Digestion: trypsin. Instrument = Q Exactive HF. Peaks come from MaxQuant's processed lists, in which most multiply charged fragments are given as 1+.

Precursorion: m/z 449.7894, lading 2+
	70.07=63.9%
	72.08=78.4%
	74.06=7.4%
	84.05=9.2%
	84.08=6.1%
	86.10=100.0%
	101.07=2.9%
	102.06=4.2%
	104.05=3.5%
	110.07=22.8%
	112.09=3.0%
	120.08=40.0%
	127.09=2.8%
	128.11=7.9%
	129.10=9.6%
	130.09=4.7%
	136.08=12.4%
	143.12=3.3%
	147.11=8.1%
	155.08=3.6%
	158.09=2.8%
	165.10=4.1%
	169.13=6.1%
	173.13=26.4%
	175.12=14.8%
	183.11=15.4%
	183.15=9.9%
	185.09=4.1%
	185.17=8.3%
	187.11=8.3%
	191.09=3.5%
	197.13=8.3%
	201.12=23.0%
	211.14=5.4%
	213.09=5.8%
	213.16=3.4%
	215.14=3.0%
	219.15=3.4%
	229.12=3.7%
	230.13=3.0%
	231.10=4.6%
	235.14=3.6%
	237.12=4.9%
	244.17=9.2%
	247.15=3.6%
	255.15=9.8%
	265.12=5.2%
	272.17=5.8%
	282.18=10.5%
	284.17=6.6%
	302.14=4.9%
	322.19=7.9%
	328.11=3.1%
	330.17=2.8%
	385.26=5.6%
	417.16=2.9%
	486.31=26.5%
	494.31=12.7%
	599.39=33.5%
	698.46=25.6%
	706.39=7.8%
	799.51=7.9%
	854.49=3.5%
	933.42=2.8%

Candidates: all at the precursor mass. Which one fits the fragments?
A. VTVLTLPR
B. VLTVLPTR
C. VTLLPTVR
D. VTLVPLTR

A, peptide VTVLTLPR.

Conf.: 0.99
Fragment ions:
70.07 → immonium P
72.08 → immonium V
74.06 → immonium T
86.10 → immonium L/I
112.09 → immonium R-17
158.09 → y1-17
173.13 → a2
175.12 → y1
183.11 → b2-18
183.15 → int(LP-28)
185.17 → int(VL-28)
197.13 → int(LT-18)
201.12 → b2
211.14 → int(LP)
213.16 → int(VL)
215.14 → int(LT)
235.14 → y4-17(2+)
255.15 → y2-17
272.17 → y2
282.18 → b3-18
385.26 → y3
486.31 → y4
599.39 → y5
698.46 → y6
799.51 → y7